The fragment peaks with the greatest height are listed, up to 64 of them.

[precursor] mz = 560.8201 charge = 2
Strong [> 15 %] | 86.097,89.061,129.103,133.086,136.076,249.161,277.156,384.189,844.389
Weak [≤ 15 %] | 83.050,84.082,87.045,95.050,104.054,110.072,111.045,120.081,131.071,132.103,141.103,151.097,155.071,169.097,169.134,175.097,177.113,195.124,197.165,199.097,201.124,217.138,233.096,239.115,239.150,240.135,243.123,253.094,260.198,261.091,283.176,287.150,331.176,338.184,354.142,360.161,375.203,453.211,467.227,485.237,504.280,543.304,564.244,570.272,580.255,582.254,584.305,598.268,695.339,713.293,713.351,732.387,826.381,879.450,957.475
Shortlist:
- KLFDLDEKL [probable, 90%]
PTMs: none
Elemental formula: C52H85N11O16
Theoretical neutral mass: 1119.6176 Da
Mass error: +7.2 ppm
Matched intensity: 10%
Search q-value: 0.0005
Source protein: Protein SAAL1 (SAAL1, Q96ER3)
Species: Homo sapiens
Neutral mass: 1119.626 Da
Order not shown by the fragments: K1-L2, F3-D4, L5-E7
Fragment assignments: 84.082 is K-NH3 immonium | 86.097 is L/I immonium | 120.081 is F immonium | 132.103 is y1 | 260.198 is y2 | 504.280 is b4 | 879.450 is y7
Apparently also in the isolation window: YLMEVTHDL [z=2] - 277.156 is b2 | 384.189 is y3 | 485.237 is y4 | 584.305 is y5 | 713.351 is y6 | 844.389 is y7 | 957.475 is y8

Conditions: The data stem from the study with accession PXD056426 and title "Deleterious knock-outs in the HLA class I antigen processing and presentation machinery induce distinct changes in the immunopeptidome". Sample species: Homo sapiens. Sample details: strain: HAP1; material: cultured cells; extract: HLA class I immunopeptides (W6/32 immunoprecipitation). These are peptides measured without any protease digest. Run on Q Exactive HF, fragmented with HCD.